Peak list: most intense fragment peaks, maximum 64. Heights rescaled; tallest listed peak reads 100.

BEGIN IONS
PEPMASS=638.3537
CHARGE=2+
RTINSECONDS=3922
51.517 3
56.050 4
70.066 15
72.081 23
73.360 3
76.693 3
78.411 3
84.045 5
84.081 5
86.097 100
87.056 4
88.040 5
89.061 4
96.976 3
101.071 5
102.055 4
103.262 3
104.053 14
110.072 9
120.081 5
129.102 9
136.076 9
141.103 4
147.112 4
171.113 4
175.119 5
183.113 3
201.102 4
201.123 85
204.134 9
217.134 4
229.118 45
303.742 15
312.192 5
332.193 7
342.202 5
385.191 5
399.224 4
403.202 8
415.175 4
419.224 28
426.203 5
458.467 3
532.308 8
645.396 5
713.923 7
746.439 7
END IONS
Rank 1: DILGMTLISQGK [0.99]
Mods: none
Monoisotopic mass: 1274.6904 Da
Bonds covered: 10 of 11
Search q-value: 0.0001
Neutral mass: 1274.693 Da
Peaks accounted for:
- Imm-L/I, 86.10
- a2, 201.12
- b2, 229.12
- y4, 419.22
- Imm-M, 104.05
- y2, 204.13
- y1-H2O, 129.10
- y5, 532.31
- int LGMT, 403.20
- y3, 332.19
- y7, 746.44
- Imm-K-NH3, 84.08
- y6, 645.40
- Imm-Q, 101.07
- b3, 342.20
- a1, 88.04
- Imm-Q-NH3, 84.05
- b4, 399.22
- y1, 147.11
- int LG, 171.11

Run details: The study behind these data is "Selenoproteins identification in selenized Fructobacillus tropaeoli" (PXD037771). The sample was obtained from Fructobacillus tropaeoli. Recorded for this sample: strain: CRL 2034; material: cell-free extract; medium: MRSf; time: 24 h growth; extract: size-exclusion chromatography selenium peak fraction, trypsin digest. Cleavage enzyme: trypsin. Fragmentation was carried out by HCD, with Q Exactive HF as the instrument.